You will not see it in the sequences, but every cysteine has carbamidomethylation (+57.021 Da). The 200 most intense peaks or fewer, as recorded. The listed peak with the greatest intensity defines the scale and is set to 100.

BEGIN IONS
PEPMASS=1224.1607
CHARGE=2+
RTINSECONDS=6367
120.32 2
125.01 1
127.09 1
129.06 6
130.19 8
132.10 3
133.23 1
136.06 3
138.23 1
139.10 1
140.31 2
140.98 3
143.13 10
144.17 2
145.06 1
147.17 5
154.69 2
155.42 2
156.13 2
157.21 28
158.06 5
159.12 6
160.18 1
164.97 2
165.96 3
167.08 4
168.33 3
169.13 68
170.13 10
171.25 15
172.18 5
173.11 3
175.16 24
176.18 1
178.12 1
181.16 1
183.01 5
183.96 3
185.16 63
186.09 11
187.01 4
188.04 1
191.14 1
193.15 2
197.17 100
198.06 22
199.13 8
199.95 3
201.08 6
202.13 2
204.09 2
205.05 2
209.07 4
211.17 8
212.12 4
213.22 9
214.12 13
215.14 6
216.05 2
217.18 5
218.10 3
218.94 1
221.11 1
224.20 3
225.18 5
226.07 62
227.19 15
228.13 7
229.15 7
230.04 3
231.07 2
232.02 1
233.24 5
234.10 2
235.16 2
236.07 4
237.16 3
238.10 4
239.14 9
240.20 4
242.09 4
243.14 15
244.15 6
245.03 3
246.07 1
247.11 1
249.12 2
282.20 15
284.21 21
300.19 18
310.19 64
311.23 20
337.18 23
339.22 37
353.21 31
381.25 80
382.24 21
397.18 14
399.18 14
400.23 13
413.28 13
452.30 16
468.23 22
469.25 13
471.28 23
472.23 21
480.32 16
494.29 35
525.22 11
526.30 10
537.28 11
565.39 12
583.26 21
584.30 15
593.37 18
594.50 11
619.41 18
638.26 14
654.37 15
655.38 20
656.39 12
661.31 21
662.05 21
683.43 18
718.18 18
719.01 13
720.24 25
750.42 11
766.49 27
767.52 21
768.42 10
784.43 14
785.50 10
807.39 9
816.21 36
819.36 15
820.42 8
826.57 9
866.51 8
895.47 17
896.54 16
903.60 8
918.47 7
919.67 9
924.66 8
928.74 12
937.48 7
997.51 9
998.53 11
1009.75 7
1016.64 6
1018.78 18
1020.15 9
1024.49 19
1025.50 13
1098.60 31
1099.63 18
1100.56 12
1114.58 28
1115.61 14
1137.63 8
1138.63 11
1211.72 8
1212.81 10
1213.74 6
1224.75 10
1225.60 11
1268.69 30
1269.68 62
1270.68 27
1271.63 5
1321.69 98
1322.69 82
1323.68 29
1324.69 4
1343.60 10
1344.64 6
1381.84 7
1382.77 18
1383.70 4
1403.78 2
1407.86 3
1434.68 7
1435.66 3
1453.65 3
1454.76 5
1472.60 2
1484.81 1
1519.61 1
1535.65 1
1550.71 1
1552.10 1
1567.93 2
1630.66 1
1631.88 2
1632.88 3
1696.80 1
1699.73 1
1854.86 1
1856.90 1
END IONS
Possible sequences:
- IGIEPQIEDALGLTNVEAIAAGPR	90%
Modifications: none
Calculated mass: 2446.3068 Da
Error: +0.0 ppm
Order not shown by the fragments: I1-G2, P5-Q6, I7-A10, N15-V16, A18-I19, A20-P23
Marked peaks:
ion	m/z
a2	143.13
y1-H2O	157.21
b2	171.25
y1	175.16
b3	284.21
b4	413.28
y5	471.28
b6	638.26
y7	655.38
y8-H2O	766.49
y8	784.43
y9-NH3	866.51
y10	997.51
y11	1098.60
y11+i	1099.63
y12	1211.72
y13	1268.69
y14	1381.84
y15-H2O	1434.68
y15-H2O+i	1435.66

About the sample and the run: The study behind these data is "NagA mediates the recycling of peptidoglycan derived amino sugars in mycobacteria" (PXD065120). Sample: Mycolicibacterium smegmatis. Experimental condition: material: whole cells; medium: Middlebrook 7H9; time: mid-exponential phase (OD600 0.8); genotype: nagA deletion mutant. Digestion was done with trypsin. MS/MS acquired on Orbitrap Fusion. MS2 resolution: low (0.5 m/z tolerance).